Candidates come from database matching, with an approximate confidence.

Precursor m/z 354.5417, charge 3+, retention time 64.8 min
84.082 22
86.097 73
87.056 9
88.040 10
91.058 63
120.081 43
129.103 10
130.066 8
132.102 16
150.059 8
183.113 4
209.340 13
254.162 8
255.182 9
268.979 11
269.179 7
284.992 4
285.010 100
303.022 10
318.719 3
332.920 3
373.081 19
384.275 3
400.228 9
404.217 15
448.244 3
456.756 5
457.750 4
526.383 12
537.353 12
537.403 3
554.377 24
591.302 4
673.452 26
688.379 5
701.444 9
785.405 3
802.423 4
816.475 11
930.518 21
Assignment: KVRAVFDNL (prob. 0.99)
PTMs: none; Formula: C48H80N14O13; Theoretical neutral mass: 1060.6029 Da; Error: +0.3 ppm; Explained intensity: 50%; Backbone bonds with an ion: 5 of 8; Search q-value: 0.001; Organism: Homo sapiens; Precursor neutral mass: 1060.603 Da
What each peak is:
132.102: y1
384.275: b3
554.377: b5
701.444: b6
816.475: b7
930.518: b8
537.353: b5-NH3
269.179: b5-NH3++
400.228: b7-NH3++
456.756: b8-H2O++
526.383: a5
673.452: a6
84.082: imm K-NH3
86.097: imm L/I
87.056: imm N
88.040: imm D
120.081: imm F

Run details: Biological source: Homo sapiens. Recorded for this sample: material: ovarian tumor tissue; clinical group: high-grade serous ovarian carcinoma; extract: MHC class I immunoprecipitated peptides (W6/32). Digestion: none; peptides measured without protease treatment. Measured on Q Exactive HF.